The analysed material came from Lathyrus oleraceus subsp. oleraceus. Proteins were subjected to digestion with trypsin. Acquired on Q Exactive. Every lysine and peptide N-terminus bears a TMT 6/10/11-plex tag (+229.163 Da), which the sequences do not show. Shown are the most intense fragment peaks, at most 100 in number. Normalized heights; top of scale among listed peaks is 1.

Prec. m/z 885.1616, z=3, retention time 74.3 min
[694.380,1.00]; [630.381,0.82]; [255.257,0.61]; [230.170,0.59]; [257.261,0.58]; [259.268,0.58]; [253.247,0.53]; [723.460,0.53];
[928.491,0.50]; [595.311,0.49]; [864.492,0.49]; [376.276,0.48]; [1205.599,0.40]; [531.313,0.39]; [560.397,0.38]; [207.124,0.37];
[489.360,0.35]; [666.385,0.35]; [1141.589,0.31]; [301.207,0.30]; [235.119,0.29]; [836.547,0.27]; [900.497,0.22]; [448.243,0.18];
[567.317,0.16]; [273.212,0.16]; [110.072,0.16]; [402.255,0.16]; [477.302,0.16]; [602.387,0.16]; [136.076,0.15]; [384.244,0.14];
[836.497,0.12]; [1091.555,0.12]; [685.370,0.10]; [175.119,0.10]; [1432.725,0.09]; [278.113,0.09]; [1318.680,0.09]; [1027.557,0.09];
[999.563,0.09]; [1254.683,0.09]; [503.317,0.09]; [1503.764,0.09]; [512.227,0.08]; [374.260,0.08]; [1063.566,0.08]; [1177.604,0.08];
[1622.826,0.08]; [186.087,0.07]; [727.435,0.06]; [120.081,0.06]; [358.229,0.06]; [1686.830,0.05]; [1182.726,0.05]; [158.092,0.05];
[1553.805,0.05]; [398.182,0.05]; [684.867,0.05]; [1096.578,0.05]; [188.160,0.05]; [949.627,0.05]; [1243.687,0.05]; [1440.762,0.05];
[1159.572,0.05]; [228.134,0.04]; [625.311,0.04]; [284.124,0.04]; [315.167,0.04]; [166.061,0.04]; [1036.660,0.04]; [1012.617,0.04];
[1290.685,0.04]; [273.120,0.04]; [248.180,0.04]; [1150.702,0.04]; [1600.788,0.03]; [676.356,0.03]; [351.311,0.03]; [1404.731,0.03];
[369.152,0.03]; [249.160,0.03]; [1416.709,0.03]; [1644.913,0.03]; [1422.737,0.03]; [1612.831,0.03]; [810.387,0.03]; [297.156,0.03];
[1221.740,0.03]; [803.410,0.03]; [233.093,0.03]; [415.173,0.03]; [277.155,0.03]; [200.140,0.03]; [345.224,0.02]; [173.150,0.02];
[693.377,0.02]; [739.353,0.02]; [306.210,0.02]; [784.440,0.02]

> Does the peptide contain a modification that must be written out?
Yes: oxidation on M2.

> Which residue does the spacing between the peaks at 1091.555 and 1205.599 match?
The match is asparagine (N): gap 114.044, residue mass 114.043.

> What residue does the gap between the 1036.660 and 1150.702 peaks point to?
The separation is 114.042, consistent with asparagine (N) at residue mass 114.043.

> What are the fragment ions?
Imm-H = 110.072, Imm-F = 120.081, Imm-Y = 136.076, tag ion = 230.170, internal ANS = 273.120, a1 = 273.212, internal NSI-H2O = 297.156, b1 = 301.207, internal NSI = 315.167, y1 = 376.276, b2-CH4SO = 384.244, internal PHY = 398.182, internal HYN = 415.173, b2 = 448.243, y2 = 489.360, internal PHYN = 512.227, b3-CH4SO = 531.313, y3 = 560.397, a3 = 567.317, b3 = 595.311, internal PHYNL = 625.311, b4-CH4SO = 630.381, a4 = 666.385, b4 = 694.380, y4 = 723.460, b5-CH4SO = 727.435, internal PHYNLN = 739.353, y5 = 836.547, b6-CH4SO = 864.492, a6 = 900.497, b6 = 928.491, y6 = 949.627, b7-CH4SO = 1027.557, y7 = 1036.660, a7 = 1063.566, b7 = 1091.555, y8 = 1150.702, a8 = 1177.604, b8 = 1205.599, y9 = 1221.740, b9-CH4SO = 1254.683, a9 = 1290.685, b9 = 1318.680, a10 = 1404.731, b10 = 1432.725, b11 = 1503.764, b12-CH4SO = 1553.805, b12-NH3 = 1600.788, b13-H2O = 1686.830

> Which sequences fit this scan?
  AM[Oxidation]FVPHYNLNANSIIYALK, 99%

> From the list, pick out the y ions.
y1, y2, y3, y4, y5, y6, y7, y8 and y9.

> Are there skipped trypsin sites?
No site was missed.

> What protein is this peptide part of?
Legumin A2 (LEGA2, P15838, Pisum sativum), residues 393 to 411 (shared; other genes: 4).

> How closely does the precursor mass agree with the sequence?
The theoretical value, m/z 885.1574, yields a relative error of +4.7 ppm.